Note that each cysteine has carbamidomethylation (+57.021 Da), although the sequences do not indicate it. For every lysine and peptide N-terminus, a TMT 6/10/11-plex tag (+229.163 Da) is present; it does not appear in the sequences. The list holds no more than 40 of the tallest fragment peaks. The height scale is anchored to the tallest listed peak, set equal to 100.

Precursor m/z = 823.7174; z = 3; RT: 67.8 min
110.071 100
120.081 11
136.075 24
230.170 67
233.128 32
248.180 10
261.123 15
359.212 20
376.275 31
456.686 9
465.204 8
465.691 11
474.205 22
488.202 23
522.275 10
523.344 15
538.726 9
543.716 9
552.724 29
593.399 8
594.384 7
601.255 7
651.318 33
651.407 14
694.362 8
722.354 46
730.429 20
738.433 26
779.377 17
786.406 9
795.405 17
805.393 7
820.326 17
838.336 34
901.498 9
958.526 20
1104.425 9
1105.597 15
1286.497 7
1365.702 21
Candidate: unknown
Observed mass: 2468.130 Da

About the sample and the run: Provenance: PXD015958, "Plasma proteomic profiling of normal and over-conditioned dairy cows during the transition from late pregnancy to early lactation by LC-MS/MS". The sample under study is from Bos taurus. Recorded for this sample: strain: Holstein; material: blood plasma. The sample was digested using trypsin. For these measurements the instrument was Q Exactive Plus.